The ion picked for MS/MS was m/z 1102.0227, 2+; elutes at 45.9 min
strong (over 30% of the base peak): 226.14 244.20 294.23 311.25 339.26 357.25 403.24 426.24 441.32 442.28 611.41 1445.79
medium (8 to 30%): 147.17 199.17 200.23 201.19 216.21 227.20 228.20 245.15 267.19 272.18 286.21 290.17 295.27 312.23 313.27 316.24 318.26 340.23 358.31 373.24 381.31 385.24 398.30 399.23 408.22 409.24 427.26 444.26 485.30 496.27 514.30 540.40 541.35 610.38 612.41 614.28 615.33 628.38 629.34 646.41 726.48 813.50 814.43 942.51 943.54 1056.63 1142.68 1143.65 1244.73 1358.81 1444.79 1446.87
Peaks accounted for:
- y1+ +K, 147.17
- y2+ +F, 294.23
- y3+ +F, 441.32
- y4+ +V, 540.40
- y5+ +A, 611.41
- y6+ +D, 726.48
- y7+ +S, 813.50
- y10+ +SLE, 1142.68
- y13+ +SNT, 1444.79
- b2+ +EN, 244.20
- b3+ +L, 357.25
- b4+ +S, 444.26
- b6+ +SD, 646.41
- b2-H2O+, 226.14
- b3-H2O+, 339.26
- b4-H2O+, 426.24
- b5-NH3+, 514.30
- b6-H2O+, 628.38
- b6-NH3+, 629.34
- a2+, 216.21
- y8+ or b9-H2O+, 942.51
Peptide matches:
  ENLSSDISNTSLESDAVFFK [99%]
Chemical formula: C95H147N23O37; Calculated monoisotopic mass: 2202.0328 Da; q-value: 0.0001; Organism: Apis mellifera; Precursor neutral mass: 2202.031 Da

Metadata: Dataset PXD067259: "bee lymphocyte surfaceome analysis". Sample source (organism): Apis mellifera. Enzymatic digestion was performed using trypsin. The measurements used Orbitrap Exploris 240 as the mass spectrometer and HCD for fragmentation. Expect fragment mass errors of up to 0.5 m/z.